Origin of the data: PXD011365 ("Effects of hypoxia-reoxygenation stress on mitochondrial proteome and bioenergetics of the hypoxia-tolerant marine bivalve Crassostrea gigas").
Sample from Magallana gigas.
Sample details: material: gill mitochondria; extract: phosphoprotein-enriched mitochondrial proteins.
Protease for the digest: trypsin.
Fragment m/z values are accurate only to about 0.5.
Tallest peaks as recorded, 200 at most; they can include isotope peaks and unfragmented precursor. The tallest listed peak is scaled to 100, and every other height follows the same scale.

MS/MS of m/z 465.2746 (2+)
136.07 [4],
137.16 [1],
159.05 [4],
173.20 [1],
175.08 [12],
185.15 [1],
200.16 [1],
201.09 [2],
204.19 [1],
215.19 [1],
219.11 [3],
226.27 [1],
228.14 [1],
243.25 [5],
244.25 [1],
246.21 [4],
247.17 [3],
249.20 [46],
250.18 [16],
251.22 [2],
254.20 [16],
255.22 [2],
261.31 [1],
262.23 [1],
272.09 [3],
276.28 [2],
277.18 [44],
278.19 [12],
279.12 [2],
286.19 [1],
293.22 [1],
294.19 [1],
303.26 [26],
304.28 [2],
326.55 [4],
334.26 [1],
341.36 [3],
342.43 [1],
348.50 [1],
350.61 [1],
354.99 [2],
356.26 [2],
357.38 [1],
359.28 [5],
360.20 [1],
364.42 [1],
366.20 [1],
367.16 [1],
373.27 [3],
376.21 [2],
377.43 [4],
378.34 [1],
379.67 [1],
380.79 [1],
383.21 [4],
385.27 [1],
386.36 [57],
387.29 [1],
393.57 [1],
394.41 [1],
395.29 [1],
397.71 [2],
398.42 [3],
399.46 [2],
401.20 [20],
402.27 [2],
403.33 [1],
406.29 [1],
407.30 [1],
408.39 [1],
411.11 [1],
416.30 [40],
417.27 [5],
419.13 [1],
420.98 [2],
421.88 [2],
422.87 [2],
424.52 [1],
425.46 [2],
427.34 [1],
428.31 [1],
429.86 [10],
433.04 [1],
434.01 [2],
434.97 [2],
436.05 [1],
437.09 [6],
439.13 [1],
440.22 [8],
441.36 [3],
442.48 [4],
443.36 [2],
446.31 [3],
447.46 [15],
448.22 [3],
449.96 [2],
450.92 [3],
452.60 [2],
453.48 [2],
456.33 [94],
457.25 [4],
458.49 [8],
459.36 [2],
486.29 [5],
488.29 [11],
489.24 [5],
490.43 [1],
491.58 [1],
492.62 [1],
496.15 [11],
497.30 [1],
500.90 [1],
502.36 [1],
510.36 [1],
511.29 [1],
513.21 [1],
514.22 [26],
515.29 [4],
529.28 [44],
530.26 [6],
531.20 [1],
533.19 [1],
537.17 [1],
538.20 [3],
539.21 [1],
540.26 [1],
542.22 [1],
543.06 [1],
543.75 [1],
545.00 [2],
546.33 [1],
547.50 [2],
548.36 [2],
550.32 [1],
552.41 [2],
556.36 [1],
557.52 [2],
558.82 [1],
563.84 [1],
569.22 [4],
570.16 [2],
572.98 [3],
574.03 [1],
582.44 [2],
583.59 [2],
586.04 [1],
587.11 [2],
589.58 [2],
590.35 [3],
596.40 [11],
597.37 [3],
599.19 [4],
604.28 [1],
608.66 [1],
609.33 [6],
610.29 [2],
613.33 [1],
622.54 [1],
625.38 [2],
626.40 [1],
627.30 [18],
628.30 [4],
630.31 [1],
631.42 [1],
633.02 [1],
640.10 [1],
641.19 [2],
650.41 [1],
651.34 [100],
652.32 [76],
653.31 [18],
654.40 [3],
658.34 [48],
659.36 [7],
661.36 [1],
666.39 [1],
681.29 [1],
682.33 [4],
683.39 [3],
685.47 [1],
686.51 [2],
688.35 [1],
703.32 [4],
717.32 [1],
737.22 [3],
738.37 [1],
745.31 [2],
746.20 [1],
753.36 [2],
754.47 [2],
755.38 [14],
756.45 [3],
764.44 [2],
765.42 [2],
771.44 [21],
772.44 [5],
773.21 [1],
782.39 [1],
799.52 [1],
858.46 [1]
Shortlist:
- ASLEILQR (prob. 99%)
Precursor error: +0.5 ppm
Cleavages seen: 7 of 7
Assignments:
parent-H2O²⁺ 456.33
y6²⁺ 386.36
y5 658.34
y4 529.28
y3 416.30
y2 303.26
b5 514.22
y6 771.44
b4 401.20
b6 627.30
b3-H2O 254.20
b7 755.38
y1 175.08
b5-H2O 496.15
y7²⁺ 429.86
y5 M+1 659.36
y4 M+1 530.26
b6-H2O 609.33
y3 M+1 417.27
y6 M+1 772.44
b4-H2O 383.21
b5 M+1 515.29
b6 M+1 628.30
b2 159.05
b3 272.09
b7 M+1 756.45
b4 M+1 402.27
b6-H2O M+1 610.29
b5-H2O M+1 497.30